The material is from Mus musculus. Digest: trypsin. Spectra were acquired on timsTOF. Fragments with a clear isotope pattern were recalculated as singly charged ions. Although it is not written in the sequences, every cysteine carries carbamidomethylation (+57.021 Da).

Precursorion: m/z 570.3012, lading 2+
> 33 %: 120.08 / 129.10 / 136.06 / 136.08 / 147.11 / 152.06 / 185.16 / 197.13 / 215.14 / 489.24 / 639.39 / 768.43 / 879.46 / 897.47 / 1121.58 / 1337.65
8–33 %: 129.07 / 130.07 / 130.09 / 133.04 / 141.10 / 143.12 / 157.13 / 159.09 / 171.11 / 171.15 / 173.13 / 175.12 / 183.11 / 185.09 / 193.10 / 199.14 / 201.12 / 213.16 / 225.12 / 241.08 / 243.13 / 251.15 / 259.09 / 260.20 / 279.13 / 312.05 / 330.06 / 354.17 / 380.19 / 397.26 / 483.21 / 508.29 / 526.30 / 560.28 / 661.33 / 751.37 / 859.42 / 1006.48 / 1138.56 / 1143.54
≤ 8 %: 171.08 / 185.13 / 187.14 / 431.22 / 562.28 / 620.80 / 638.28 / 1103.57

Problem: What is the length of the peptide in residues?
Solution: It has 9 residues.

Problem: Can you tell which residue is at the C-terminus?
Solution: K (lysine).

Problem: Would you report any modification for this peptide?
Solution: No, none.

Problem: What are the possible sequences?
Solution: ELEELEHLK (high)

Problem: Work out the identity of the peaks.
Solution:
mz,ion
129.10,y1-H2O+
130.09,y1-NH3+
147.11,y1+
215.14,a2+
225.12,b2-H2O+
243.13,b2+
260.20,y2+
354.17,b3-H2O+
380.19,internal LEH
397.26,y3+
483.21,b4-H2O+
508.29,y4-H2O+
526.30,y4+
639.39,y5+
768.43,y6+
879.46,y7-H2O+
897.47,y7+